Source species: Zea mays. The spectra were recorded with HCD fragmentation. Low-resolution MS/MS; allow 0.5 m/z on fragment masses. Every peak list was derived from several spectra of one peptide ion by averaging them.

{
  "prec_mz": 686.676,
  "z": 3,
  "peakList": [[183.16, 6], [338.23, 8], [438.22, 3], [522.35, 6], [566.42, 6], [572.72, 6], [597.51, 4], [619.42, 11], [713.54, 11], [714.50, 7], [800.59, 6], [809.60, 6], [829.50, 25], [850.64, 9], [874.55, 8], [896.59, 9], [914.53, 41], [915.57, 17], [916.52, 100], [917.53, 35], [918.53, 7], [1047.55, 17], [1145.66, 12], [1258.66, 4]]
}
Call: NLKPM[Oxidation]ISNPMSTYNLYR [99%]
Explained intensity: 77%
Backbone bonds with an ion: 7 of 16
Order taken from the database: N1-I6, T12-L15, Y16-R17
Ions assigned: y(2) 338.23; y(6) 829.50; y(7) 916.52; y(8) 1047.55; y(9)^2 572.72; y(10) 1258.66; b(6) 713.54; b(7) 800.59; b(8) 914.53; b(8)-H2O 896.59; b(8) 13C 915.57; y(7) 13C 917.53